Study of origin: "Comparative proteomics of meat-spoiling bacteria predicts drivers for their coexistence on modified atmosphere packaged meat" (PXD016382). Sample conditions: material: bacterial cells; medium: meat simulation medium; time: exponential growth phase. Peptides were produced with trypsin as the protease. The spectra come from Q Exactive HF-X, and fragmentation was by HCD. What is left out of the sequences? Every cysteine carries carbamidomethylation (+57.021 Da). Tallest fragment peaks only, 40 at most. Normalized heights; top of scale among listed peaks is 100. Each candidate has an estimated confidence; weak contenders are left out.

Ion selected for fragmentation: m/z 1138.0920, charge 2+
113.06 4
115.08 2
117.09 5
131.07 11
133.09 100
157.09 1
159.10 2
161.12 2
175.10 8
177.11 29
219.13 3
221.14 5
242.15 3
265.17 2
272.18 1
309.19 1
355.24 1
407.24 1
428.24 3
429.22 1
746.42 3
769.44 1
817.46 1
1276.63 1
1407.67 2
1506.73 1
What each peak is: 407.24 is y3 | 746.42 is y6 | 817.46 is y7 | 1276.63 is y11 | 1407.67 is y12 | 1506.73 is y13 | 242.15 is b2 | 428.24 is b3 | 769.44 is b6
Rank 1: LQWIEVVMDQTDAPELLM[+15.9949]K (confidence 0.90)
Formula: C101H163N23O32S2 | Calculated mass: 2274.1276 Da | Precursor mass error: +18.4 ppm | Matched intensity: 8% | Cleavages seen: 8 of 18 | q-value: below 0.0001 | Neutral mass: 2274.169 Da | Stretches of unproven order: L1-Q2, I4-V6, D9-D12, P14-L16, L17-K19